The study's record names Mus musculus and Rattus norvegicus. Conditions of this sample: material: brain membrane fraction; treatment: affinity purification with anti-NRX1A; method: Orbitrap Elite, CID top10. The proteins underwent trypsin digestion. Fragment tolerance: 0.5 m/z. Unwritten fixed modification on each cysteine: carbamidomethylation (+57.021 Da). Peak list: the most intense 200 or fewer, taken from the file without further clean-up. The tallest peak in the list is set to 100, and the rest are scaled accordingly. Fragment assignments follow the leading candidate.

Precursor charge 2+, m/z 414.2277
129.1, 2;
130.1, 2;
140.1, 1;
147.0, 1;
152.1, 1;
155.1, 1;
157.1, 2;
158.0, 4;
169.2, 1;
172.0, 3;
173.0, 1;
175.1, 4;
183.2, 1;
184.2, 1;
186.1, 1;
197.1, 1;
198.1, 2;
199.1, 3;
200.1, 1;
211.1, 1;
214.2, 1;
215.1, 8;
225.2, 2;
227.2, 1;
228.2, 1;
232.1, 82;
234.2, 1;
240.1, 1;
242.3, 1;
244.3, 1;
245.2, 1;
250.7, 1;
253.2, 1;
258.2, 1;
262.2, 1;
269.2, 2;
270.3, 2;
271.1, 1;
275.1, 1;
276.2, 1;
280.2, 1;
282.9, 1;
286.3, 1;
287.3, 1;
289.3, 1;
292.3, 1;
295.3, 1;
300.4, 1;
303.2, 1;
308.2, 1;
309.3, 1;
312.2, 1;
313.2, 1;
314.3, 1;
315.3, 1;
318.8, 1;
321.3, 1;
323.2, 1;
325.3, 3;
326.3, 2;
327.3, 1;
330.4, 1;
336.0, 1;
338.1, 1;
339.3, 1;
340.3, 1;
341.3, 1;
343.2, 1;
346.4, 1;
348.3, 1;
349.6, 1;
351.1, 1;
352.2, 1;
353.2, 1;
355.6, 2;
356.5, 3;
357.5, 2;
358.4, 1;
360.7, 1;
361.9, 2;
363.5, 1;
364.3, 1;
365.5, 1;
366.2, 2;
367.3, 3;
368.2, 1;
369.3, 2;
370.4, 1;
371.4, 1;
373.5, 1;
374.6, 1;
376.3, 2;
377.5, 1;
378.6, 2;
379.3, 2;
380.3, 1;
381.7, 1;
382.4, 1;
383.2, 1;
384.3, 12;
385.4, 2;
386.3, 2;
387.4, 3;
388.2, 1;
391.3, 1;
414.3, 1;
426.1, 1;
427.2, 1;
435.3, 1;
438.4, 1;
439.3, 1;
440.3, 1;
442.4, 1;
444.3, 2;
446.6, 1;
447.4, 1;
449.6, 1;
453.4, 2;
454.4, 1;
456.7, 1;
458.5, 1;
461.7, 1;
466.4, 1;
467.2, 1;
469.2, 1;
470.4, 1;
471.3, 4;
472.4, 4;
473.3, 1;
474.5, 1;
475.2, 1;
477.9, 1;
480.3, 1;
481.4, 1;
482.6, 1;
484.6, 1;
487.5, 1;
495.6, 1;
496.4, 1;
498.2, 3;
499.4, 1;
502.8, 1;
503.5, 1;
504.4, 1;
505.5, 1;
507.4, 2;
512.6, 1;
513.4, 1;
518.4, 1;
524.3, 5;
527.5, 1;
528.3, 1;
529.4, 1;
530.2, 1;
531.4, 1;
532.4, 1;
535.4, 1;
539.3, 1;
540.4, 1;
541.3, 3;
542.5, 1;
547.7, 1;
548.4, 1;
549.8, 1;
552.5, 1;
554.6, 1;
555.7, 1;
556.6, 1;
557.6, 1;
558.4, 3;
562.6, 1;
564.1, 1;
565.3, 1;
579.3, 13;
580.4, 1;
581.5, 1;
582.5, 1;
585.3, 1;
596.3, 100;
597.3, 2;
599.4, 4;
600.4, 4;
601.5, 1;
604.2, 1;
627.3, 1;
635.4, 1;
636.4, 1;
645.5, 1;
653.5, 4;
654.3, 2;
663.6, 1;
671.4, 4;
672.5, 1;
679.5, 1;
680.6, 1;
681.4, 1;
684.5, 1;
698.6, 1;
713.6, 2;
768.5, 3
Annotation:
175.1	y1
232.1	y2
444.3	y4
558.4	y5
671.4	y6
384.3	b3
596.3	b5
215.1	y2-NH3
541.3	y5-NH3
366.2	b3-H2O
367.3	b3-NH3
579.3	b5-NH3
129.1	a1
368.2	b3-NH3 isotope
385.4	b3 isotope
542.5	y5-NH3 isotope
580.4	b5-NH3 isotope
597.3	b5 isotope
672.5	y6 isotope
Candidate: RLNPDGR - 99%
Mods: none
Molecular formula: C33H58N14O11
Theoretical neutral mass: 826.4409 Da
Intensity explained: 54%
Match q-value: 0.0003
Neutral mass: 826.441 Da
Residues the ladder does not order: P4-D5